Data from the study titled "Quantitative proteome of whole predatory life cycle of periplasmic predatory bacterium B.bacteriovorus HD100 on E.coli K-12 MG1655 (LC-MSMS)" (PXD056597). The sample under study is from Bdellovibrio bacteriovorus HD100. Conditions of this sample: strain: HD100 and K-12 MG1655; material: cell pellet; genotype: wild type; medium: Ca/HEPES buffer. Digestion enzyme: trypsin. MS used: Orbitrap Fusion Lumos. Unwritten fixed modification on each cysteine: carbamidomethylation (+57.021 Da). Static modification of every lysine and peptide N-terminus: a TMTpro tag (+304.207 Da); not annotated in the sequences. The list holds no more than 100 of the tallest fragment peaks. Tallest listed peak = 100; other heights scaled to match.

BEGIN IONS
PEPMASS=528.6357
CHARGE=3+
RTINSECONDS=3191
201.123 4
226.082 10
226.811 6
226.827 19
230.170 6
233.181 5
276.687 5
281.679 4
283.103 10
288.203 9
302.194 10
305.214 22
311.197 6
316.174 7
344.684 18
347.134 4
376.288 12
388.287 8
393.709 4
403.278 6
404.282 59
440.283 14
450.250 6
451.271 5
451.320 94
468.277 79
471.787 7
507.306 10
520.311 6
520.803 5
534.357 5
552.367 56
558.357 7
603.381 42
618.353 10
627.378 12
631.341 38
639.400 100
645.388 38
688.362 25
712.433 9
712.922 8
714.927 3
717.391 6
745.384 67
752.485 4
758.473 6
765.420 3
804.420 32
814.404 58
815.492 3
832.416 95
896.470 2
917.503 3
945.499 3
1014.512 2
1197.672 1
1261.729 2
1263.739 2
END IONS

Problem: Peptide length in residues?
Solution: It contains 9 residues.

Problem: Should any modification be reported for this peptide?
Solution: No, there is none to report.

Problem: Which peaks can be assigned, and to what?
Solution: 451.32 (y1), 552.37 (y2), 276.69 (y2^2), 639.40 (y3), 752.49 (y4), 468.28 (b1), 631.34 (b2), 688.36 (b3), 745.38 (b4), 832.42 (b5), 945.50 (b6), 534.36 (y2-18), 311.20 (y3-18^2), 814.40 (b5-18), 1014.51 (b7-18), 440.28 (a1), 717.39 (a4), 804.42 (a5), 917.50 (a6), 201.12 (internal SI), 305.21 (tag ion)

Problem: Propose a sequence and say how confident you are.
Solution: YYGGSISTK (99%)